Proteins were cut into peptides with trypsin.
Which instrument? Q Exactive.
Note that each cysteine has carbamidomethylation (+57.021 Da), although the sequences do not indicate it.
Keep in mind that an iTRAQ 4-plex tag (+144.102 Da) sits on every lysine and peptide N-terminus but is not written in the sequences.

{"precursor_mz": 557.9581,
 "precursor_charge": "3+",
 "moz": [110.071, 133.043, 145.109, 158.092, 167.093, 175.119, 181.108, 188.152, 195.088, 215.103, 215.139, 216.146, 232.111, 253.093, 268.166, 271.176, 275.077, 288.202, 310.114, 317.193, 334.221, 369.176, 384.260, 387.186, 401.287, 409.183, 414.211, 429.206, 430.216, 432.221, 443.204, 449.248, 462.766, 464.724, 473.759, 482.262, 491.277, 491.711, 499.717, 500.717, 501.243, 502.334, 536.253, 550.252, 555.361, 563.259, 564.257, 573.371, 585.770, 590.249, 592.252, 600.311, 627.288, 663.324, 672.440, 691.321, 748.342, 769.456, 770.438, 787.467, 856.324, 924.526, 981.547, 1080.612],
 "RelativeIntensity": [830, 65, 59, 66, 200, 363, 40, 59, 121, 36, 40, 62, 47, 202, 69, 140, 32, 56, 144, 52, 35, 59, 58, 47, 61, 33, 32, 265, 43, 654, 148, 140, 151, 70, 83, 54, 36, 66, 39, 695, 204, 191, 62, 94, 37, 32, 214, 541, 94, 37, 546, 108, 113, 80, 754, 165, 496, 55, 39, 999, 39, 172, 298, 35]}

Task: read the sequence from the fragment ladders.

For the precursor at m/z 557.9581 in charge state 3+, the neutral mass is 1670.852 Da.

We read the y series from the C-terminus, starting from water plus a proton (19.018):
y1 175.119: +156.101 = R
y2 288.202: +113.083 = L/I
y3 401.287: +113.085 = L/I
y4 502.334: +101.047 = T
y5 573.371: +71.037 = A
y6 672.440: +99.069 = V
y7 787.467: +115.027 = D
y8 924.526: +137.059 = H
y9 981.547: +57.021 = G
y10 1080.612: +99.065 = V
What is left from the last y ion to MH+: 591.25 = unidentified residues

b-ion ladder, read starting at the N-terminus, from a single proton (1.007):
b1 216.146: +215.139 = A with the terminal +144.10
b2 317.193: +101.047 = T
b3 432.221: +115.028 = D
b4 592.252: +160.031 = C(+57.02)
b5 691.321: +99.069 = V
b6 748.342: +57.021 = G

Result: ATDCVGHDVATLLR, 1670.853 Da (calculated). The masses do not tell L from I, so that choice is not read from the ladders.

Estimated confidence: very high
Explained peaks: imm(H) = 110.07; imm(C(cam)) = 133.04; whole tag = 145.11; y1-NH3 = 158.09; int. GH-CO = 167.09; y1 = 175.12; a1 = 188.15; int. GH = 195.09; int. DV = 215.10; int. TL = 215.14; b1 = 216.15; int. HD = 253.09; y2-NH3 = 271.18; y2 = 288.20; int. GHD = 310.11; b2 = 317.19; y3-NH3 = 384.26; int. DVAT = 387.19; y3 = 401.29; int. VGHD = 409.18; b3-H2O = 414.21; b3 = 432.22; b7(2+) = 443.20; y8(2+) = 462.77; y9(2+) = 491.28; b8-H2O(2+) = 491.71; b8(2+) = 500.72; y4 = 502.33; b9(2+) = 550.25; y5-H2O = 555.36; a4 = 564.26; y5 = 573.37; b10(2+) = 585.77; b4 = 592.25; b11-H2O(2+) = 627.29; a5 = 663.32; y6 = 672.44; b5 = 691.32; b6 = 748.34; y7-H2O = 769.46; y7-NH3 = 770.44; y7 = 787.47; y8 = 924.53; y9 = 981.55; y10 = 1080.61